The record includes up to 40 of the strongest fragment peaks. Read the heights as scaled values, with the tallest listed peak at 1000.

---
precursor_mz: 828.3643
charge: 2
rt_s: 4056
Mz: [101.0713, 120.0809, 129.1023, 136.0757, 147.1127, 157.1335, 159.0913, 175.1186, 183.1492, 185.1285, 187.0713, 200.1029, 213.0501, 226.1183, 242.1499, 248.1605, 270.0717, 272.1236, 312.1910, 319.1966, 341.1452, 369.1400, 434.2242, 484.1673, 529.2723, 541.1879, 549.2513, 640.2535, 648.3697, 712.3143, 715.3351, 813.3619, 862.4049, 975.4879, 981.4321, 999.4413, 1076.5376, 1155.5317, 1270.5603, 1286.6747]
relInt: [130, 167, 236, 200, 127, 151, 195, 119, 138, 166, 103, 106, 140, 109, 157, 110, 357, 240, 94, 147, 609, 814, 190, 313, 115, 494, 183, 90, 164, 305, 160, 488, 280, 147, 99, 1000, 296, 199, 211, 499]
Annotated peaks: 147.1127 -> y1+ +K; 248.1605 -> y2+ +T; 319.1966 -> y3+ +A; 434.2242 -> y4+ +D; 549.2513 -> y5+ +D; 712.3143 -> y6+ +Y; 813.3619 -> y7+ +T; 999.4413 -> y8+ +W; 1155.5317 -> y10+ +GV; 1270.5603 -> y11+ +D; 129.1023 -> y1-H2O+; 981.4321 -> y8-H2O+; 213.0501 -> b2-NH3+; 270.0717 -> b3-NH3+; 369.1400 -> b4-NH3+; 484.1673 -> b5-NH3+; 541.1879 -> b6-NH3+; 640.2535 -> b7-NH3+; 187.0713 -> int(DA); 272.1236 -> int(GVD); 136.0757 -> Imm-Y; 159.0913 -> Imm-W
Best candidate: DNGVDGVWTYDDATK
How sure: very high
Competing matches: none
PTMs: none
Elemental formula: C71H102N18O28
Calculated monoisotopic mass: 1654.7111 Da
Precursor mass error: +1.8 ppm
Matched intensity: 63%
Cleavages seen: 10 of 14
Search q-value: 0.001
Protein: Immunoglobulin G-binding protein G (spg, P06654)

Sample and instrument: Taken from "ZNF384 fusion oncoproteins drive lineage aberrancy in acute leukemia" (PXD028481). Derived from Homo sapiens. Digestion protease: trypsin. MS2 spectra: HCD, acquired on Q Exactive.